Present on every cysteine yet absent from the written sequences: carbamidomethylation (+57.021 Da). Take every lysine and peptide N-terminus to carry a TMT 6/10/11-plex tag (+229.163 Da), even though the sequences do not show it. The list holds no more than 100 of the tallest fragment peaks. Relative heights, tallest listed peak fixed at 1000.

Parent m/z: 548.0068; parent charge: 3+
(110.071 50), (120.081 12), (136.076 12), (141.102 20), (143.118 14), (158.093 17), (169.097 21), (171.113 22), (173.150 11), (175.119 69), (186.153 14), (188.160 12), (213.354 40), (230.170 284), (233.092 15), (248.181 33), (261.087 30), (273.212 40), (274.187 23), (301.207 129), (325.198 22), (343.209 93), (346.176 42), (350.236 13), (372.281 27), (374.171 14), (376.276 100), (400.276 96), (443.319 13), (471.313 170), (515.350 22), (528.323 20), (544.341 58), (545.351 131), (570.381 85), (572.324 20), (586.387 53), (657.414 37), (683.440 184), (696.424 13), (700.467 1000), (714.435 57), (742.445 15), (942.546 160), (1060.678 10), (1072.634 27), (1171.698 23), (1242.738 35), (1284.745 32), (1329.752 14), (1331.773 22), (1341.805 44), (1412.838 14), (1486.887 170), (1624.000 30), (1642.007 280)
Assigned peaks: 376.276: y1 | 700.467: y4 | 1072.634: y8 | 1171.698: y9 | 1242.738: y10 | 1341.805: y11 | 301.207: b1 | 400.276: b2 | 471.313: b3 | 570.381: b4 | 657.414: b5 | 714.435: b6 | 942.546: b8 | 515.350: y2-NH3 | 586.387: y3-NH3 | 683.440: y4-NH3 | 696.424: b6-H2O | 273.212: a1 | 372.281: a2 | 443.319: a3 | 1642.007: p | 141.102: int. PA-CO | 143.118: int. VA-CO | 169.097: int. PA | 171.113: int. VA | 325.198: int. PAR | 230.170: cleaved tag
Proposed sequence: AVAVSGLDPARK, 99%
Chemical formula: C67[13C]8H130N18[15N]2O20 | Error: +0.4 ppm | Backbone bonds with an ion: 8 of 11 | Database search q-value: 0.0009 | Protein match: Tenascin-X (TNXB, P22105) | Protein's organism: Homo sapiens | Neutral mass: 1640.999 Da

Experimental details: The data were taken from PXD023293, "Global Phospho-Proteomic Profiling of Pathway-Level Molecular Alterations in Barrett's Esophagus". This sample is of Homo sapiens origin. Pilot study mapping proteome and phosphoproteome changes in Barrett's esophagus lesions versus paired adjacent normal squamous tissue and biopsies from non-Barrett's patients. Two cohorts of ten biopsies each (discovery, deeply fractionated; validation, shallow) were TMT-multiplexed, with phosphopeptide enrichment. The digestion used trypsin. The spectra were recorded on Q Exactive HF-X. Charge deconvolution was applied to those fragments whose charge was readable.